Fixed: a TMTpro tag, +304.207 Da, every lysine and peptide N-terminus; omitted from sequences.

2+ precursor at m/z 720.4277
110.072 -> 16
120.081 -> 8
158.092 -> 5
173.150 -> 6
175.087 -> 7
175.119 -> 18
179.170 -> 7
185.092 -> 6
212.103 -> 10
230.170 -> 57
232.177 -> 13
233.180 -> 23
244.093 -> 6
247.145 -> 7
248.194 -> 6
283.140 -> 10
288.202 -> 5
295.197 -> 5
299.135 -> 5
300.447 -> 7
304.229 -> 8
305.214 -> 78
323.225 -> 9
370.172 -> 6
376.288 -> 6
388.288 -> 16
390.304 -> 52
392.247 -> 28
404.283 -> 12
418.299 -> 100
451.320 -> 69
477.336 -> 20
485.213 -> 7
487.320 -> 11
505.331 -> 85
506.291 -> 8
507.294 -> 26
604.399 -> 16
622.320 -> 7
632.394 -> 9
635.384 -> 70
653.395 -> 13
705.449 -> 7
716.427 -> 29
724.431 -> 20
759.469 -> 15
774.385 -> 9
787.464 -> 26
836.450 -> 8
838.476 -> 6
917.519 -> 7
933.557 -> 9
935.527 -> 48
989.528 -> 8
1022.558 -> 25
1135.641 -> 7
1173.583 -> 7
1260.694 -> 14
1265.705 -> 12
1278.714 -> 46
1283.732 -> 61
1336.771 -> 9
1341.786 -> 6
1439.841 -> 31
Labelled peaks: int. PNA (283.14) | int. SPN (299.14) | cleaved tag (305.21) | int. SPNA (370.17) | a1+ (390.30) | b1+ (418.30) | y1+ (451.32) | a2+ (477.34) | int. PNAW[Oxidation] (485.21) | b2-H2O+ (487.32) | b2+ (505.33) | y2-H2O+ (635.38) | y2+ (653.40) | b4+ (716.43) | y3+ (724.43) | a5+ (759.47) | b5+ (787.46) | y4+ (838.48) | y5+ (935.53) | y6+ (1022.56)
Interpretation: LSPNAW[Oxidation]K
Certainty: 90%
Modified residues: oxidation on W6 | Elemental formula: C54[13C]14H108N12[15N]4O17 | Backbone bonds with an ion: 6 of 6 | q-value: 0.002 | Organism: Homo sapiens | Precursor neutral mass: 1438.841 Da

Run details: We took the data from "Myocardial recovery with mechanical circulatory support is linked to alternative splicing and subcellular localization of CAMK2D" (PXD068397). Species of origin: Homo sapiens. Protease for the digest: trypsin. Recorded on Q Exactive HF-X. The software merged each recognised isotope cluster into one peak at charge 1.